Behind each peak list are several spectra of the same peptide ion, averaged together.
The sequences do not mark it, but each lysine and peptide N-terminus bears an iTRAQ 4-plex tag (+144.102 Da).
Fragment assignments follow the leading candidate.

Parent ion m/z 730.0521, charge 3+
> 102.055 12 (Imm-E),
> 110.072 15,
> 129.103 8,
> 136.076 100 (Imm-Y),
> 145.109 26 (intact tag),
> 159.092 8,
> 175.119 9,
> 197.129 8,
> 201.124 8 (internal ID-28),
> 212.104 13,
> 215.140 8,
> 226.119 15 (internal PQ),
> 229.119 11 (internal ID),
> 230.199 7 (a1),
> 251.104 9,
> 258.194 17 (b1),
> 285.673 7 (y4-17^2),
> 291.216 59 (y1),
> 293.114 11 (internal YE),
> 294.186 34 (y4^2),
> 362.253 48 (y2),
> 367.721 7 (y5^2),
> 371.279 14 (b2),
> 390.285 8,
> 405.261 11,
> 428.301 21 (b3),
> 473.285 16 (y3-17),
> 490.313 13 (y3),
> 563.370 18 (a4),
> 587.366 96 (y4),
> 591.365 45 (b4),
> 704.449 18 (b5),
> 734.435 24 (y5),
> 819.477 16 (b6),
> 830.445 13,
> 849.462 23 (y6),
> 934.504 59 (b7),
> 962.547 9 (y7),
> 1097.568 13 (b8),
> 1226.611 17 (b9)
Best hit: IIGYIDDYEIDFPQAK
Posterior probability: 0.99
Other possibilities: nothing close
Modified residues: only the fixed ones
Theoretical neutral mass: 2187.1343 Da
Bond coverage: 15 of 15

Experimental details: Source species: Plasmodium falciparum. Ion dissociation was performed by HCD.